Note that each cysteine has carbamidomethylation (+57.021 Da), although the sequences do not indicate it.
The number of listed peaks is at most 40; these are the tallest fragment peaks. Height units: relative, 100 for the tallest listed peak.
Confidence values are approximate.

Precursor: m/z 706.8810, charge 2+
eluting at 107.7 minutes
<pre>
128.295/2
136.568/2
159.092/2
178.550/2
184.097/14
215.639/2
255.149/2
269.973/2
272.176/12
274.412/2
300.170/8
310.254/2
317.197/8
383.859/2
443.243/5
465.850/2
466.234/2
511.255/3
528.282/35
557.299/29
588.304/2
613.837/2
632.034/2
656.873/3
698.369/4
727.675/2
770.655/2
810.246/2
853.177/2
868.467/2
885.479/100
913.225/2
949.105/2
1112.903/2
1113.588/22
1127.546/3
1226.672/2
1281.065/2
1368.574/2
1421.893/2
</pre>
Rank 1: WLK(succ)PTVNEVAR
Certainty: weak, 40%
Alternative assignments: something unlisted - weak, 60%
Ion assignments: 588.304 [y5] | 885.479 [y8] | 443.243 [y8^2] | 1113.588 [y9] | 557.299 [y9^2] | 1226.672 [y10] | 613.837 [y10^2] | 300.170 [b2] | 528.282 [b3] | 511.255 [b3-NH3] | 272.176 [a2] | 698.369 [precursor-NH3^2] | 159.092 [immonium W]

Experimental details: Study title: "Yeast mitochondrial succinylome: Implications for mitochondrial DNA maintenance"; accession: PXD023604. Sample: Saccharomyces cerevisiae. Recorded for this sample: material: mitochondria (mitoplasts); genotype: wild type; extract: anti-succinyllysine enrichment. Protein digestion was performed with trypsin. Instrument and fragmentation method: LTQ Orbitrap Elite, HCD.